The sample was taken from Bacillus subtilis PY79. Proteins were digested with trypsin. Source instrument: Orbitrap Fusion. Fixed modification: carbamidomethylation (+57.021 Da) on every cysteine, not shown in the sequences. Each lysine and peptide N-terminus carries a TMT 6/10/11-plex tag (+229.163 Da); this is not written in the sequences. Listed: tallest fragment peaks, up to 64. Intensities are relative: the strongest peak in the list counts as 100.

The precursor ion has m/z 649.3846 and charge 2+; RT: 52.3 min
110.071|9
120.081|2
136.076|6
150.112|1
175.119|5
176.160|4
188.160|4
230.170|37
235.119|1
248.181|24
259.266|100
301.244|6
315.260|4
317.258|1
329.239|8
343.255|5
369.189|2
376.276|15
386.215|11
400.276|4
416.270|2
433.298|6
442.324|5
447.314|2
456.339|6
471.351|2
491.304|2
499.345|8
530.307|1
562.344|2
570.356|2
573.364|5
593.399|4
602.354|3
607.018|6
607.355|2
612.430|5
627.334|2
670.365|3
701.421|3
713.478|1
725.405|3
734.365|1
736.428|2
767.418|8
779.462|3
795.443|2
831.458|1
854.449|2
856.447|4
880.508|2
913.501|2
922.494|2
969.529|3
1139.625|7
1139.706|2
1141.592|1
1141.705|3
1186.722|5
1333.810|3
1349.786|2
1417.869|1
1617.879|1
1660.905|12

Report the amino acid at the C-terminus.
Lysine (K).

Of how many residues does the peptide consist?
7 amino acid residues.

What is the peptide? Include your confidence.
{"VIMYADK": "99%"}

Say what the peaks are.
136.076 immonium Y; 230.170 tag ion; 301.244 a1; 329.239 b1; 376.276 y1; 442.324 b2; 491.304 y2; 562.344 y3; 573.364 b3; 725.405 y4; 736.428 b4; 856.447 y5; 922.494 b6; 969.529 y6
Likely also present: VSWVPDPNR (2+), giving 175.119 y1; 386.215 y3; 416.270 b2; 602.354 b3; 701.421 b4; 913.501 b6